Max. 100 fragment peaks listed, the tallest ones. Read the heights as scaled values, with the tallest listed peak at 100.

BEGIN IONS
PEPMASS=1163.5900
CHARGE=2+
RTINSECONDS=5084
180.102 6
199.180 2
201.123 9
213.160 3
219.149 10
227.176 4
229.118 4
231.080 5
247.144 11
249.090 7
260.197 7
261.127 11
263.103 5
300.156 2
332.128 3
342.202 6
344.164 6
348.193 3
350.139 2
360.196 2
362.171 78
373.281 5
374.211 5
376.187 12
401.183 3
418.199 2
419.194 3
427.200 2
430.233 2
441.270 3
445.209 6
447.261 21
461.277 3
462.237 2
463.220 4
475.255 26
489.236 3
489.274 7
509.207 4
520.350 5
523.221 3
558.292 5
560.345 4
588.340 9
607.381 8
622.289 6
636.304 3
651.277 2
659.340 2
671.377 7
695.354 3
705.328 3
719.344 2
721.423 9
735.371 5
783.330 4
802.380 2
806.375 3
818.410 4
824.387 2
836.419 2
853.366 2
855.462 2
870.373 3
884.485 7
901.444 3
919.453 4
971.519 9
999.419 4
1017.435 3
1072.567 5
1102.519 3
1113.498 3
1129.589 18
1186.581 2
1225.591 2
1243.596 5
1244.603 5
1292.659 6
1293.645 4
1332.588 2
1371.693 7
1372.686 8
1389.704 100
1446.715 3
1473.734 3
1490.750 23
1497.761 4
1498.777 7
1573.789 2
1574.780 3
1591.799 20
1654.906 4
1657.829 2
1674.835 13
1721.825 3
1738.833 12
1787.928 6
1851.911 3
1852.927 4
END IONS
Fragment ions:
1389.704 y12
362.171 b3
475.255 b4
1490.750 y13
447.261 a4
1591.799 y14
1129.589 y10
1674.835 y15-CH4SO
376.187 FDI internal
1738.833 y15
261.127 IM(+15.99) internal
247.144 b2
219.149 a2
588.340 b5
721.423 y6
201.123 DI-CO internal
971.519 y8
1372.686 y12-NH3
607.381 y5
884.485 y7
260.197 y2
671.377 b6-CH4SO
249.090 M(+15.99)T internal
1371.693 y12-H2O
344.164 b3-H2O
342.202 DII internal
1787.928 y16-CH4SO
1292.659 y11
1072.567 y9
231.080 M(+15.99)T-H2O internal
520.350 y4
373.281 y3
263.103 FD internal
374.211 IIM(+15.99) internal
735.371 b6
229.118 DI internal
463.220 IM(+15.99)TT internal
1852.927 y16 isotope
919.453 b8-H2O
560.345 a5
818.410 b7-H2O
227.176 II internal
1851.911 y16
419.194 TPYG internal
695.354 y12^2
1473.734 y13-NH3
1574.780 y14-NH3
461.277 SFLL internal
489.236 DIIM(+15.99) internal
348.193 SFL internal
332.128 M(+15.99)TT-H2O internal
300.156 TTP internal
836.419 b7
350.139 M(+15.99)TT internal
1573.789 y14-H2O
199.180 II-CO internal
462.237 NSFL internal
Putative peptide: VFDIIM(+15.99)TTPYGTSYNSFLLK
Reliability: 99%
Mods: oxidation on M6; Calculated mass: 2325.1603 Da; Precursor error: +2.2 ppm; Explained intensity: 80%; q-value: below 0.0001; Protein: Type A flavoprotein, putative (EHI_096710, B1N2F9); Protein's organism: Entamoeba histolytica; Residues the ladder does not order: V1-F2, L19-K20

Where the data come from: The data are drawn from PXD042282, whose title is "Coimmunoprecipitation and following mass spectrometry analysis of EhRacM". The sample comes from Entamoeba histolytica HM-1:IMSS. Conditions of this sample: strain: HM-1:IMSS; material: trophozoites; genotype: HA-EhRacM overexpression; treatment: DSP crosslinking; medium: BIS medium; extract: anti-HA co-immunoprecipitation eluate. Enzyme: trypsin. Source instrument: Orbitrap Fusion Lumos.